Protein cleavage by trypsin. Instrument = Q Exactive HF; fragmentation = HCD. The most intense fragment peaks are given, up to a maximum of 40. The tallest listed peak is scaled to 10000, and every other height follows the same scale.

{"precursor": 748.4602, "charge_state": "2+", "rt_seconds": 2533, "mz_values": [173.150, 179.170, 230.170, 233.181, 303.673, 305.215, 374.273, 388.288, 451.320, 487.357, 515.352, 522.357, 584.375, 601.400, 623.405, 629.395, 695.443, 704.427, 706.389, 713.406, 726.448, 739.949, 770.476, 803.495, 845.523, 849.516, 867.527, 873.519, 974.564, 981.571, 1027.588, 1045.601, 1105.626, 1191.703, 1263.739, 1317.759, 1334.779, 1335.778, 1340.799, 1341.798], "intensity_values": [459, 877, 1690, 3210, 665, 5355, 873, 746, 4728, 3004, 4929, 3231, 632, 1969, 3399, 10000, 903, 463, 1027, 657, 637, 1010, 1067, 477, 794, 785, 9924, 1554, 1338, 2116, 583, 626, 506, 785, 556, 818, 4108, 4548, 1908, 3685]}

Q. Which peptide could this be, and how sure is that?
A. (tmtpro)-PLNPFTAK(tmtpro) - strong, 90%

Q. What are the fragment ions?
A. 629.395: b3 | 867.527: y5 | 305.215: whole tag | 515.352: b2 | 451.320: y1 | 623.405: y3 | 522.357: y2 | 487.357: a2 | 981.571: y6 | 601.400: a3 | 873.519: b5 | 974.564: b6 | 770.476: y4 | 739.949: prec-NH3²⁺ | 374.273: a1 | 845.523: a5 | 849.516: y5-H2O | 726.448: b4 | 1045.601: b7 | 1027.588: b7-H2O

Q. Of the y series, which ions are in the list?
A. y1, y2, y3, y4, y5 and y6.

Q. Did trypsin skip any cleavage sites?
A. No.

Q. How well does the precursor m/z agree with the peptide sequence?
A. The m/z calculates to 748.4600, so the error is +0.2 ppm.